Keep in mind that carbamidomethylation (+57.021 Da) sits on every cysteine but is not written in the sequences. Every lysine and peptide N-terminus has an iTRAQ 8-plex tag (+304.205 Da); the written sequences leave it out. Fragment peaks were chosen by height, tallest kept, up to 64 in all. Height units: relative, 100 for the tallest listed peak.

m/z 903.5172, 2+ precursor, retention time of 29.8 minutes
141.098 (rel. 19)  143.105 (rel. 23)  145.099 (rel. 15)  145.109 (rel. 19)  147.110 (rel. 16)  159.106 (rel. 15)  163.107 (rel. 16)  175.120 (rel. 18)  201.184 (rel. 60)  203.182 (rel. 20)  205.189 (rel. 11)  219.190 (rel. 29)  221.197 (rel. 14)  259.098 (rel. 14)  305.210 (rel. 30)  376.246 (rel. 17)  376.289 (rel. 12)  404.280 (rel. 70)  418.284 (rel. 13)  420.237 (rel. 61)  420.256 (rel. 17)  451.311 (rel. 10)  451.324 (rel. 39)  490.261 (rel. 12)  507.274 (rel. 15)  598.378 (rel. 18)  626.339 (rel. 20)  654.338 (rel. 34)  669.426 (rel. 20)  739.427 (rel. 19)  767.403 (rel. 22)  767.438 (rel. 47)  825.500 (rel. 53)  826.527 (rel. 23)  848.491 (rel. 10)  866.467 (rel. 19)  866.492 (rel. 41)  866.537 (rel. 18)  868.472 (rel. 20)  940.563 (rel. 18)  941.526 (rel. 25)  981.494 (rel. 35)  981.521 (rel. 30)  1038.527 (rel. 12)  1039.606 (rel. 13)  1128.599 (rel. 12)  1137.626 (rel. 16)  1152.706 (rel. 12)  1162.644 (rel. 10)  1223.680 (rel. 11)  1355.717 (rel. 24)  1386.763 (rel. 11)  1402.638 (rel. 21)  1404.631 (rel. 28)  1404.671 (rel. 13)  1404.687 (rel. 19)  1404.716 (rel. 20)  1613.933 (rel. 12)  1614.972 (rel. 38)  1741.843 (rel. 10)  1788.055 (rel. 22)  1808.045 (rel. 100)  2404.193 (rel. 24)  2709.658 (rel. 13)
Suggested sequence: DSFLVN(+0.98)GVAFK
Posterior probability: 99%
Mods: deamidation on N6 | Chemical formula: C70[13C]14H132N18[15N]2O23 | Calculated mass: 1805.0185 Da | Mass error: +0.8 ppm | Bonds covered: 10 of 10 | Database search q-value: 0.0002 | Measured neutral mass: 1805.020 Da
Marked peaks: 420.237 b1, 451.324 y1, 507.274 b2, 598.378 y2, 626.339 a3, 654.338 b3, 669.426 y3, 739.427 a4, 767.438 b4, 825.500 y5, 848.491 b5-H2O, 866.492 b5, 981.521 b6, 1038.527 b7, 1039.606 y7, 1137.626 b8, 1152.706 y8, 1355.717 b10

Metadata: The origin of the sample is Arachis hypogaea. The sample: run type: fraction series; material: shell; extract: high-pH reversed-phase peptide fraction; itraq channels: mixed treatment conditions. enzyme=trypsin. Tandem mass spectra were obtained on TripleTOF 5600.